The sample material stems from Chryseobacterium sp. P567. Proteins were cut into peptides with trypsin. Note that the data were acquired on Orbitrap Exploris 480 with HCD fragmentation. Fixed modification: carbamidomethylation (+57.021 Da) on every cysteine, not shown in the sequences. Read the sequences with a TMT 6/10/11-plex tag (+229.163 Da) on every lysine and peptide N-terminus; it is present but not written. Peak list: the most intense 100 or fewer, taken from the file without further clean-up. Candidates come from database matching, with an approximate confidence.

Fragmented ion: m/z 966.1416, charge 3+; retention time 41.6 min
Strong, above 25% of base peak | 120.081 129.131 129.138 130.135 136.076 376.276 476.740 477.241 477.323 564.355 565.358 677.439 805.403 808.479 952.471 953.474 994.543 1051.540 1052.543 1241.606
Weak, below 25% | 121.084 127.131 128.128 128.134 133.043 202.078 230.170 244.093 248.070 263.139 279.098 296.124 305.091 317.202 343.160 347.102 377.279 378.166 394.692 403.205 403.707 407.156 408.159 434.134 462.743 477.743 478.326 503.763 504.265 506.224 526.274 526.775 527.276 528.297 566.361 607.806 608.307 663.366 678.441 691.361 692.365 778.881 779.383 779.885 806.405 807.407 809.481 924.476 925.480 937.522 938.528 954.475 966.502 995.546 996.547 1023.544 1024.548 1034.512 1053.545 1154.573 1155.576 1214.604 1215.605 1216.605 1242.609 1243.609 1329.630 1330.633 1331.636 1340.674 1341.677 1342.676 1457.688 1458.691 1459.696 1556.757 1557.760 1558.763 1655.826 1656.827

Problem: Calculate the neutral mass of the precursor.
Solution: 2895.403 Da, found by subtracting 1.00728 from the m/z and multiplying the difference by 3.

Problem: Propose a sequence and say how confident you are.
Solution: SPNYNFVYDQVVSCGEMISTK
Confidence: 0.90
Alternatives: none

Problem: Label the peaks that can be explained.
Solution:
mz,ion
120.081,imm F
121.084,imm F isotope
127.131,reporter
128.128,reporter
128.134,reporter
129.131,reporter
129.138,reporter
130.135,reporter
133.043,imm C(cam)
136.076,imm Y
230.170,whole tag
244.093,internal DQ
248.070,internal SC
263.139,internal VY
279.098,internal YD
305.091,internal SCG
317.202,b1
343.160,internal DQV
347.102,internal CGE
376.276,y1
377.279,y1 isotope
378.166,internal VYD
407.156,internal YDQ
408.159,internal YDQ isotope
434.134,internal SCGE
477.323,y2
478.326,y2 isotope
506.224,internal VYDQ
528.297,b3
564.355,y3
565.358,y3 isotope
566.361,y3 2nd isotope
663.366,a4
677.439,y4
678.441,y4 isotope
691.361,b4
692.365,b4 isotope
805.403,b5
806.405,b5 isotope
807.407,b5 2nd isotope
808.479,y5
809.481,y5 isotope
924.476,a6
925.480,a6 isotope
937.522,y6
938.528,y6 isotope
952.471,b6
953.474,b6 isotope
954.475,b6 2nd isotope
994.543,y7
995.546,y7 isotope
996.547,y7 2nd isotope
1023.544,a7
1024.548,a7 isotope
1034.512,b7-NH3
1051.540,b7
1052.543,b7 isotope
1053.545,b7 2nd isotope
1154.573,y8
1155.576,y8 isotope
1214.604,b8
1215.605,b8 isotope
1216.605,b8 2nd isotope
1241.606,y9
1242.609,y9 isotope
1243.609,y9 2nd isotope
1329.630,b9
1330.633,b9 isotope
1331.636,b9 2nd isotope
1340.674,y10
1341.677,y10 isotope
1342.676,y10 2nd isotope
1457.688,b10
1458.691,b10 isotope
1459.696,b10 2nd isotope
1556.757,b11
1557.760,b11 isotope
1558.763,b11 2nd isotope
1655.826,b12
1656.827,b12 isotope